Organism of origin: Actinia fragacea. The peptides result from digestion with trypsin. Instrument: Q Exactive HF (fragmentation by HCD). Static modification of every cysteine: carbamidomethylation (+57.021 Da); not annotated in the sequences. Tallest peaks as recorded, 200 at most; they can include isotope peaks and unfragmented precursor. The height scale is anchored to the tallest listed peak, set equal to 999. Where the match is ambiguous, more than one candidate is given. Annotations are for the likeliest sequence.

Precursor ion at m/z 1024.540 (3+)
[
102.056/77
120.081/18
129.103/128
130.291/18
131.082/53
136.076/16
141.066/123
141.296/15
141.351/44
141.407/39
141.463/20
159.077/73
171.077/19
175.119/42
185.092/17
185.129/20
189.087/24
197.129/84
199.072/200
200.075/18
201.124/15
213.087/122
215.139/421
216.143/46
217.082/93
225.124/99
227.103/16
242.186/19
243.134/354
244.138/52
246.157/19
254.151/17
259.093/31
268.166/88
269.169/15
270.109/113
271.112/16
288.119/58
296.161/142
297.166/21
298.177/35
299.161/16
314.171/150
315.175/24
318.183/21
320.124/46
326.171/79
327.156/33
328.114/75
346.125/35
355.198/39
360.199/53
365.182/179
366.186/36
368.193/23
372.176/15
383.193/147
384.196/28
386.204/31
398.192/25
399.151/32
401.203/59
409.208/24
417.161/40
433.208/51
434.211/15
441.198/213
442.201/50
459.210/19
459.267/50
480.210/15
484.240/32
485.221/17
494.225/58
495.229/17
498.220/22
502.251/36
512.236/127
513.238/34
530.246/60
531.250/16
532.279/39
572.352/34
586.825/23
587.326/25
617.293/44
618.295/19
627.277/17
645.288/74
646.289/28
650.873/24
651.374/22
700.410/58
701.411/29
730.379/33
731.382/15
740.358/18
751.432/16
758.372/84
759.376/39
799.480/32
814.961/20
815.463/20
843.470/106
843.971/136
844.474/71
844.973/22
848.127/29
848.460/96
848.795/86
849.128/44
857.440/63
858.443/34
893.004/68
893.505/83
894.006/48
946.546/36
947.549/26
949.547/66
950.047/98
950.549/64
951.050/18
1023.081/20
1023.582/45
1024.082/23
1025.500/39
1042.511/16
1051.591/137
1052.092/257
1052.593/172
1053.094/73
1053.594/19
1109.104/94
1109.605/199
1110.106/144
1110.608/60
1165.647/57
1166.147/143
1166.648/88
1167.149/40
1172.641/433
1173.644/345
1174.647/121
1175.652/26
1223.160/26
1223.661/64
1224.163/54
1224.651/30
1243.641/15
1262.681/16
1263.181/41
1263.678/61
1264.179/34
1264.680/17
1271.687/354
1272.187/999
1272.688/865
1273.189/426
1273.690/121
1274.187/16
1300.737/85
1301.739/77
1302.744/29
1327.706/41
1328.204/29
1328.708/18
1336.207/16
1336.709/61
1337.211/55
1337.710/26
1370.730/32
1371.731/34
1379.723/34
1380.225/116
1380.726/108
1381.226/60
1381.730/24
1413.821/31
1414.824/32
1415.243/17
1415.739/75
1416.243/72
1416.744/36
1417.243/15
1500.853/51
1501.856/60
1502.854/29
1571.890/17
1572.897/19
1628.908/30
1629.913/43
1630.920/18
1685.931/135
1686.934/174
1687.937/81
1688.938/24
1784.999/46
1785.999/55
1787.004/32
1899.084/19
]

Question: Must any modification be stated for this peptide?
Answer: Nope.

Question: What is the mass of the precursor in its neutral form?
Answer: M = (m/z − 1.00728) × 3 = 3070.598 Da.

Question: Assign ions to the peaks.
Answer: {"1272.19": "y24++ iso1", "1272.69": "y24++ iso2", "1172.64": "y10", "1273.19": "y24++ iso3", "215.14": "a2", "1271.69": "y24++", "243.13": "b2", "1173.64": "y10 iso1", "1052.09": "y20++ iso1", "441.20": "internal-PDID", "199.07": "internal-SE-H2O", "1109.61": "y21++ iso1", "1686.93": "y16 iso1", "1052.59": "y20++ iso2", "314.17": "b3", "383.19": "b4-H2O", "1110.11": "y21++ iso2", "1166.15": "y22++ iso1", "296.16": "b3-H2O", "1051.59": "y20++", "843.97": "y16++ iso1", "1685.93": "y16", "512.24": "b5-H2O", "141.07": "internal-AS-H2O", "213.09": "internal-PD", "1174.65": "y10 iso2", "270.11": "internal-ASE-H2O", "843.47": "y16++", "225.12": "b2-H2O", "950.05": "y18++ iso1", "1109.10": "y21++", "217.08": "internal-SE", "1166.65": "y22++ iso2", "1300.74": "y11", "893.51": "y17++ iso1", "1687.94": "y16 iso2", "326.17": "internal-PDI", "1301.74": "y11 iso1", "102.06": "a1", "645.29": "internal-PDIDGF", "159.08": "internal-AS", "1053.09": "y20++ iso3", "844.47": "y16++ iso2", "893.00": "y17++", "949.55": "y18++", "950.55": "y18++ iso2", "1223.66": "y23++ iso1", "1263.68": "y24-NH3++ iso1", "1501.86": "y13 iso1", "530.25": "b5", "1110.61": "y21++ iso3", "401.20": "b4", "700.41": "y6", "288.12": "internal-ASE", "1165.65": "y22++", "1786.00": "y17 iso1", "1224.16": "y23++ iso2", "131.08": "internal-AS-CO", "360.20": "y3", "244.14": "b2 iso1", "1500.85": "y13", "433.21": "internal-IDGF", "442.20": "internal-PDID iso1", "459.27": "y4", "894.01": "y17++ iso2", "1785.00": "y17", "320.12": "internal-DGF", "216.14": "a2 iso1", "1629.91": "y15 iso1", "175.12": "y1", "1263.18": "y24-NH3++", "1327.71": "y25-NH3++", "1167.15": "y22++ iso3", "355.20": "internal-KPE", "946.55": "y8", "502.25": "a5", "1379.72": "y26++", "572.35": "y5", "1264.18": "y24-NH3++ iso2", "513.24": "b5-H2O iso1", "799.48": "y7", "1370.73": "y26-H2O++", "1414.82": "y12 iso1", "1787.00": "y17 iso2", "1413.82": "y12", "1628.91": "y15", "1502.85": "y13 iso2", "701.41": "y6 iso1", "1302.74": "y11 iso2", "1328.20": "y25-NH3++ iso1", "384.20": "b4-H2O iso1", "646.29": "internal-PDIDGF iso1", "1175.65": "y10 iso3", "1223.16": "y23++", "947.55": "y8 iso1", "587.33": "y10++ iso1", "189.09": "internal-SE-CO", "1688.94": "y16 iso3", "650.87": "y11++", "315.18": "b3 iso1", "586.83": "y10++", "498.22": "internal-PDIDG", "844.97": "y16++ iso3", "651.37": "y11++ iso1", "318.18": "internal-GFL", "297.17": "b3-H2O iso1", "815.46": "y15++ iso1", "814.96": "y15++", "185.13": "internal-LA", "1572.90": "y14 iso1", "246.16": "y2", "242.19": "internal-LK", "200.08": "internal-SE-H2O iso1", "1630.92": "y15 iso2", "120.08": "F immonium", "1328.71": "y25-NH3++ iso2", "951.05": "y18++ iso3", "1264.68": "y24-NH3++ iso3", "185.09": "internal-PD-CO", "1415.24": "y27++", "1571.89": "y14", "1336.21": "y25++", "227.10": "internal-EP", "271.11": "internal-ASE-H2O iso1", "531.25": "b5 iso1", "1262.68": "y24-H2O++", "434.21": "internal-IDGF iso1", "201.12": "internal-SL"}

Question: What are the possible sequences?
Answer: ELASEPDIDGFLVGGASLKPEFVQIVNAR (prob. 99%)

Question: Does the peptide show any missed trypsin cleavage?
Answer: None were missed.

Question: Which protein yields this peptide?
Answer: Triosephosphate isomerase (LOC116304410, A0A6P8IS64, Actinia tenebrosa), residues 218 to 246.

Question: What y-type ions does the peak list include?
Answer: y1, y2, y3, y4, y5, y6, y7, y8, y10, y11, y12, y13, y14, y15, y16, y17, y18, y20, y21, y22, y23, y24, y25, y26 and y27.